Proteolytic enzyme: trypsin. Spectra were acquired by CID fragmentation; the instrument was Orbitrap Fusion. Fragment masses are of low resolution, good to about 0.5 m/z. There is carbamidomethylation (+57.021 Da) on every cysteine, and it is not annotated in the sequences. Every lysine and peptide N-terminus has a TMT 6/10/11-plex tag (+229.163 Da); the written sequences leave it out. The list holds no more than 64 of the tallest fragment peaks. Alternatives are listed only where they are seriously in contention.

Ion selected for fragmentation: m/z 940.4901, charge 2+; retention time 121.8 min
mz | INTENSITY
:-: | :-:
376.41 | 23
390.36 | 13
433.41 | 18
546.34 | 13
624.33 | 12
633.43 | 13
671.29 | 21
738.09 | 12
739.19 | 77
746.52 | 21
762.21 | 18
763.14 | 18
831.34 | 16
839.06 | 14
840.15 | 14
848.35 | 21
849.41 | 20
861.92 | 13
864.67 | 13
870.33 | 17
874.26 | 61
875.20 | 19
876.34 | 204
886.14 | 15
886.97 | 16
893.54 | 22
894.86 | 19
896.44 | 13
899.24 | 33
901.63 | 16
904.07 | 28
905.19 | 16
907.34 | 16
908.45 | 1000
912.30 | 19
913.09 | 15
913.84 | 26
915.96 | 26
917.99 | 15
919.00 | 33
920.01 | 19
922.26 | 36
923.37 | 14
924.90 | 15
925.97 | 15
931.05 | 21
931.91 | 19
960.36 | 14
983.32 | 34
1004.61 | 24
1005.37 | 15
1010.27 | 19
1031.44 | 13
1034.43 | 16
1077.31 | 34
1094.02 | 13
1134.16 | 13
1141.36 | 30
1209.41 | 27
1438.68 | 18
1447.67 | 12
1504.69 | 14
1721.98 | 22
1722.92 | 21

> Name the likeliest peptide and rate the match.
CYADTM[Oxidation]FSLLGK (confident)

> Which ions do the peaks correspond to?
376.41 → y(1)
746.52 → y(5)
893.54 → y(6)
739.19 → b(4)
876.34 → y(6)-NH3

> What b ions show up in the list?
b4.